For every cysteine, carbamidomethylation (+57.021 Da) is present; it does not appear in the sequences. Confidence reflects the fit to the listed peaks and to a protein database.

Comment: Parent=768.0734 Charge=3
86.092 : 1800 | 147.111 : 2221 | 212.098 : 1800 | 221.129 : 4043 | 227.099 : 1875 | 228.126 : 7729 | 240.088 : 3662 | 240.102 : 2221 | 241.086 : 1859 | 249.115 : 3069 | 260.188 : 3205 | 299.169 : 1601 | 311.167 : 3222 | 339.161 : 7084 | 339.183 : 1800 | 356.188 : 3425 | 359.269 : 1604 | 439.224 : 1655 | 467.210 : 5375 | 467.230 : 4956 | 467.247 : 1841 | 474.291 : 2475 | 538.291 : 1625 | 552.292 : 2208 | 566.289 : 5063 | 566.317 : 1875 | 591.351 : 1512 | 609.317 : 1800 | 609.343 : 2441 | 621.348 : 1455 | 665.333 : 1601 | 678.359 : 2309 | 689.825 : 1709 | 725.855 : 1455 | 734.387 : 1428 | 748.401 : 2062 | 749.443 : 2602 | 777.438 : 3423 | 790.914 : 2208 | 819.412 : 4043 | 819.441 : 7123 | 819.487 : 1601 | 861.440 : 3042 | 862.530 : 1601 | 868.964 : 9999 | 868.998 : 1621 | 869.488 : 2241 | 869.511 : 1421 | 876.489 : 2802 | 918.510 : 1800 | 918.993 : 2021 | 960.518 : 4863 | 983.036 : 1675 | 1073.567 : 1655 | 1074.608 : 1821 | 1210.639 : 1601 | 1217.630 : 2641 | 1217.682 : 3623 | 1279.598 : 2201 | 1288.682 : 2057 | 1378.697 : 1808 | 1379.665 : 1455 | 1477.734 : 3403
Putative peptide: (pyro)-QQVQVVGLQEHLVNSADDVIK
Estimated confidence: 99%
Competing matches: none close
Mods: cyclisation to pyroglutamate on the N-terminus
Bonds covered: 14 of 20
Order taken from the database: Q1-Q2, Q9-E10, N14-D17, V19-I20
Matched peaks:
86.092 : 1800 <n/a> | 147.111 : 2221 <y1> | 212.098 : 1800 <n/a> | 221.129 : 4043 <n/a> | 227.099 : 1875 <n/a> | 228.126 : 7729 <n/a> | 240.088 : 3662 <n/a> | 240.102 : 2221 <b2> | 241.086 : 1859 <n/a> | 249.115 : 3069 <n/a> | 260.188 : 3205 <n/a> | 299.169 : 1601 <n/a> | 311.167 : 3222 <a3> | 339.161 : 7084 <b3> | 339.183 : 1800 <n/a> | 356.188 : 3425 <n/a> | 359.269 : 1604 <y3> | 439.224 : 1655 <n/a> | 467.210 : 5375 <n/a> | 467.230 : 4956 <b4> | 467.247 : 1841 <n/a> | 474.291 : 2475 <y4> | 538.291 : 1625 <n/a> | 552.292 : 2208 <n/a> | 566.289 : 5063 <b5> | 566.317 : 1875 <n/a> | 591.351 : 1512 <n/a> | 609.317 : 1800 <n/a> | 609.343 : 2441 <n/a> | 621.348 : 1455 <n/a> | 665.333 : 1601 <n/a> | 678.359 : 2309 <n/a> | 689.825 : 1709 <n/a> | 725.855 : 1455 <y13-NH3 2+> | 734.387 : 1428 <y13 2+> | 748.401 : 2062 <n/a> | 749.443 : 2602 <n/a> | 777.438 : 3423 <n/a> | 790.914 : 2208 <y14 2+> | 819.412 : 4043 <n/a> | 819.441 : 7123 <y15 2+> | 819.487 : 1601 <n/a> | 861.440 : 3042 <y8> | 862.530 : 1601 <n/a> | 868.964 : 9999 <y16 2+> | 868.998 : 1621 <n/a> | 869.488 : 2241 <n/a> | 869.511 : 1421 <n/a> | 876.489 : 2802 <n/a> | 918.510 : 1800 <y17 2+> | 918.993 : 2021 <n/a> | 960.518 : 4863 <y9> | 983.036 : 1675 <n/a> | 1073.567 : 1655 <y10> | 1074.608 : 1821 <n/a> | 1210.639 : 1601 <y11> | 1217.630 : 2641 <n/a> | 1217.682 : 3623 <n/a> | 1279.598 : 2201 <n/a> | 1288.682 : 2057 <n/a> | 1378.697 : 1808 <n/a> | 1379.665 : 1455 <n/a> | 1477.734 : 3403 <n/a>

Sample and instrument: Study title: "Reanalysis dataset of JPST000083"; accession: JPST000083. Sample: Homo sapiens. Digest: trypsin. Source instrument: TripleTOF 5600.